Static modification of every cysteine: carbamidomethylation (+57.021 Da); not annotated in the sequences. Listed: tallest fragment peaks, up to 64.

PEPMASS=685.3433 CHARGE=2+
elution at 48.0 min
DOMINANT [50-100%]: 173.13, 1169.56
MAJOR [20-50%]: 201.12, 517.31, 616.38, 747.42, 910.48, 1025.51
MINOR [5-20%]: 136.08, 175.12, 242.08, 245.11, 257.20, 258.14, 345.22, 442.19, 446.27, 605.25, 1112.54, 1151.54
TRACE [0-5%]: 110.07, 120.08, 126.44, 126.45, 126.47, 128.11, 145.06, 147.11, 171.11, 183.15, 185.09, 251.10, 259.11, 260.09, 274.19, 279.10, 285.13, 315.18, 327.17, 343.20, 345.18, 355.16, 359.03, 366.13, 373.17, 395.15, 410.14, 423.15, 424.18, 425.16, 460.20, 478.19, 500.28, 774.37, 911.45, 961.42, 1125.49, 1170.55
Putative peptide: SLGSDYMVATAVR 99%
Chemical formula: C58H96N16O20S; Monoisotopic mass: 1368.6708 Da; Precursor mass error: +0.9 ppm; Intensity explained: 89%; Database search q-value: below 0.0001; Source protein: holo-[acyl-carrier-protein] synthase (SMACR_01272, A0A8S8ZWA4); Order not fixed by the main ion series: S1-L2
Peaks accounted for: 175.12 y1, 274.19 y2, 345.22 y3, 446.27 y4, 517.31 y5, 616.38 y6, 747.42 y7, 910.48 y8, 1025.51 y9, 1112.54 y10, 1169.56 y11, 201.12 b2, 258.14 b3, 345.18 b4, 500.28 y5-NH3, 1151.54 y11-H2O, 327.17 b4-H2O, 442.19 b5-H2O, 605.25 b6-H2O, 173.13 a2, 145.06 int GS, 171.11 int LG, 242.08 int GSD-H2O, 251.10 int DY-CO, 260.09 int GSD, 279.10 int DY, 343.20 int VATA, 366.13 int SDY, 410.14 int DYM, 423.15 int GSDY, 136.08 Y immonium

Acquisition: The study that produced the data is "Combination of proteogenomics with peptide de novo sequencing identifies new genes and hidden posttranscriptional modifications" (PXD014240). Organism: Sordaria macrospora. Conditions of this sample: strain: R19027 (wild type); genotype: wild type; genome: PRJNA391581; material: mycelium; time: 7 days; medium: BMM liquid medium; method: trypsin digestion, pH 8. Proteolysis: trypsin.